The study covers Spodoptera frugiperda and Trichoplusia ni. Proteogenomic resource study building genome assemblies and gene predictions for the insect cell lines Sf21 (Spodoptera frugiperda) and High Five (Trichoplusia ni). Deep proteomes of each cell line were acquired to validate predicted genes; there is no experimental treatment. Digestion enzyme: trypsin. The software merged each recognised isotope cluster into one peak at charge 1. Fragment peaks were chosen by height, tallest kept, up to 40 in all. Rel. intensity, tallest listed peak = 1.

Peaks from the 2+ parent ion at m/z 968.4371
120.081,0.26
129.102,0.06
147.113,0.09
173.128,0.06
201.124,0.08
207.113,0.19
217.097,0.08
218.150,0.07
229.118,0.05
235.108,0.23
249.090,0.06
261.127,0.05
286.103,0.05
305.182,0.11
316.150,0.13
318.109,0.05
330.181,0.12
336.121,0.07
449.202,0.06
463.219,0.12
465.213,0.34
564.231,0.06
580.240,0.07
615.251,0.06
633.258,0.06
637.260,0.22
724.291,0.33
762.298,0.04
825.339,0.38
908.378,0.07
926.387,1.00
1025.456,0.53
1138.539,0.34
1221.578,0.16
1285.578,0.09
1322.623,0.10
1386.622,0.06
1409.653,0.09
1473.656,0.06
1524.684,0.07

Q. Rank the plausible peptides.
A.
1) FSLDSTM(ox)LVTTSGDC(cam)SAK, high, 99%

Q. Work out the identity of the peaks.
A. 120.081: imm F, 129.102: y_1-H2O, 147.113: y_1, 201.124: y_2-NH3, 207.113: a_2, 217.097: b_2-H2O, 218.150: y_2, 229.118: LD internal, 235.108: b_2, 249.090: TM(ox) internal, 261.127: M(ox)L internal, 305.182: y_3, 316.150: SLD internal, 318.109: STM(ox)-H2O internal, 330.181: b_3-H2O, 336.121: STM(ox) internal, 463.219: b_4, 465.213: y_4, 580.240: y_5, 637.260: y_6, 724.291: y_7, 825.339: y_8, 908.378: y_9-H2O, 926.387: y_9, 1025.456: y_10, 1138.539: y_11, 1221.578: y_12-CH4SO, 1285.578: y_12, 1322.623: y_13-CH4SO, 1386.622: y_13, 1409.653: y_14-CH4SO, 1473.656: y_14, 1524.684: y_15-CH4SO